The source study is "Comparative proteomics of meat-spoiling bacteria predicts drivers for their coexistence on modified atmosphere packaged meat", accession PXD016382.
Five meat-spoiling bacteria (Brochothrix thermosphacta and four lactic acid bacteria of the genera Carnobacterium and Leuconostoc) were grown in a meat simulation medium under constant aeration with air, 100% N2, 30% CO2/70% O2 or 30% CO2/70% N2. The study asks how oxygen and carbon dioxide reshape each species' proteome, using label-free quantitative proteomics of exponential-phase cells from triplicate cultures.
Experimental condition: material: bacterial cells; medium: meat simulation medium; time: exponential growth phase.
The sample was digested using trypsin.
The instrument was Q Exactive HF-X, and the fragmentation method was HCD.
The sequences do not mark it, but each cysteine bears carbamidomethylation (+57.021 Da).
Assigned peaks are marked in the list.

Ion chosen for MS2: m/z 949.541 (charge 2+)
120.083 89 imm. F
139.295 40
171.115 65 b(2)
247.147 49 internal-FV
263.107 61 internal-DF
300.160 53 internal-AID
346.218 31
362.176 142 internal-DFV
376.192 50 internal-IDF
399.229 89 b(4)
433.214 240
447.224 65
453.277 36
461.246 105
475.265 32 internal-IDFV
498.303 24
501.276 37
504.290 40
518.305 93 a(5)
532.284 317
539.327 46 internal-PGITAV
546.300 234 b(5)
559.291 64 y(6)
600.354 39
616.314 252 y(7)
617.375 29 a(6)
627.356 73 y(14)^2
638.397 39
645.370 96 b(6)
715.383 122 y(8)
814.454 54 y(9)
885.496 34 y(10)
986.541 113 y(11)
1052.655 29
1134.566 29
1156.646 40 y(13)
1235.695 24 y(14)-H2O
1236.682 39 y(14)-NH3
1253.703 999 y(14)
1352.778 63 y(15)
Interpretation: VAIDFVPGITAVVGPNGSGK
Match confidence: high
Modifications: none; Elemental formula: C86H140N22O26; Bond coverage: 11 of 19; From protein: Chromosome partition protein Smc (smc, A0A2X0QQ28); Protein positions: 18-37; Species: Brochothrix thermosphacta; Observed mass: 1897.067 Da